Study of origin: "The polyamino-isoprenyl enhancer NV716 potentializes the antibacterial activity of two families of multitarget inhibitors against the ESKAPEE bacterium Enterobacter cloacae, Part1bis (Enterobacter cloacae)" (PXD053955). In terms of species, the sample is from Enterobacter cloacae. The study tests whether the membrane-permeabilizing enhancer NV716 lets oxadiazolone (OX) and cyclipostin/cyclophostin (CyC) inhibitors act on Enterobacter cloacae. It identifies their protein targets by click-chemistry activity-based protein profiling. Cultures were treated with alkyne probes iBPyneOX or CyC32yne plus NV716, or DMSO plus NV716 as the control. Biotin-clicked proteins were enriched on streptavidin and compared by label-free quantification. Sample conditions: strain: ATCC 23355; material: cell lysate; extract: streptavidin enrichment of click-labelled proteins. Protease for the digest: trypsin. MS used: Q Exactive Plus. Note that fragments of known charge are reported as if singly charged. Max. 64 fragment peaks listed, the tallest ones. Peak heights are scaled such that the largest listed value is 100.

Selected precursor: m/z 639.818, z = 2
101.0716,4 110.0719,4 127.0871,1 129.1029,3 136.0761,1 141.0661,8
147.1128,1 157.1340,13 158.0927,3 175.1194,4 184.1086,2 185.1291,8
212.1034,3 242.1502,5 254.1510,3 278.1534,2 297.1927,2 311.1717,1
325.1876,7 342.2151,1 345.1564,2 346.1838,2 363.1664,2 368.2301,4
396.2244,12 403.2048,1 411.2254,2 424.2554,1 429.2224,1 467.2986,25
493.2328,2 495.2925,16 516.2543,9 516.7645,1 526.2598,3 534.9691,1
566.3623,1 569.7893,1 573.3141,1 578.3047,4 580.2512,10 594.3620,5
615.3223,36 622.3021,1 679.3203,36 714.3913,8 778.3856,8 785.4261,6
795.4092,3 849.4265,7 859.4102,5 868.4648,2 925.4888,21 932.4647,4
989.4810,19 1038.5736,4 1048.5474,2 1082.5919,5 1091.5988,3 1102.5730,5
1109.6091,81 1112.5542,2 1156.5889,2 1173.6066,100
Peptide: ALGM[Carbamidomethyl]AVVSM[Oxidation]GGGR (30%) / [Carbamidomethyl]-ALGMAVVSM[Oxidation]GGGR (10%) / another sequence or form (60%)
Labelled peaks (best match): 175.12 y1 +R, 346.18 y4 +GGG, 580.25 y6 +SM[Oxidation], 679.32 y7 +V, 778.39 y8 +V, 849.43 y9 +A, 185.13 b2 +AL, 242.15 b3 +G, 158.09 y1-NH3, 429.22 y5-CH4SO, 516.25 y6-CH4SO, 615.32 y7-CH4SO, 714.39 y8-CH4SO, 785.43 y9-CH4SO, 157.13 a2